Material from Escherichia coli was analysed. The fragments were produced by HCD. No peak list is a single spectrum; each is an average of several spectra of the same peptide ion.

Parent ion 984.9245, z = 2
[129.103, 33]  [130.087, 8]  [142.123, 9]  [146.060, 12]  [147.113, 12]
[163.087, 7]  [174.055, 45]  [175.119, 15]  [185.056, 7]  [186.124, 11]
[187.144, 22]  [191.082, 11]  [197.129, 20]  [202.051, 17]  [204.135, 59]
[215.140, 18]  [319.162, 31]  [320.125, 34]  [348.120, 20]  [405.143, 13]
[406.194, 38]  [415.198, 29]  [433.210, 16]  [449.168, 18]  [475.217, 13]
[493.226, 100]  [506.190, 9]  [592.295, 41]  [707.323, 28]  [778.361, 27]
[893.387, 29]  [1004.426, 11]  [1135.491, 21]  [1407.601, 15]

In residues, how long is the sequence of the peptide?
Peptide length = 18 residues.

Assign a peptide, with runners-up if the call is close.
ITW(+31.99)EGSQNQDADVSSDGK
Chance of being right: 99%

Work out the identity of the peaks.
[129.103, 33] [y1-H2O]  [130.087, 8] [y1-NH3]  [142.123, 9] [n/a]  [146.060, 12] [n/a]  [147.113, 12] [y1]
[163.087, 7] [n/a]  [174.055, 45] [n/a]  [175.119, 15] [n/a]  [185.056, 7] [n/a]  [186.124, 11] [y2-H2O]
[187.144, 22] [a2]  [191.082, 11] [n/a]  [197.129, 20] [b2-H2O]  [202.051, 17] [n/a]  [204.135, 59] [y2]
[215.140, 18] [b2]  [319.162, 31] [y3]  [320.125, 34] [internal TW(+31.99)]  [348.120, 20] [internal W(+31.99)E]  [405.143, 13] [internal W(+31.99)EG]
[406.194, 38] [y4]  [415.198, 29] [b3-H2O]  [433.210, 16] [b3]  [449.168, 18] [internal TW(+31.99)E]  [475.217, 13] [y5-H2O]
[493.226, 100] [y5]  [506.190, 9] [internal TW(+31.99)EG]  [592.295, 41] [y6]  [707.323, 28] [y7]  [778.361, 27] [y8]
[893.387, 29] [y9]  [1004.426, 11] [y10-NH3]  [1135.491, 21] [y11]  [1407.601, 15] [y14]

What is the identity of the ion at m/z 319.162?
What appears at m/z 319.162 is y3, namely the last 3 residues (DGK), charge 1+.

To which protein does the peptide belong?
Tol-Pal system protein TolB (tolB, P0A855), residues 327 to 344.

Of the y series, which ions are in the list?
y1, y2, y3, y4, y5, y6, y7, y8, y9, y11 and y14.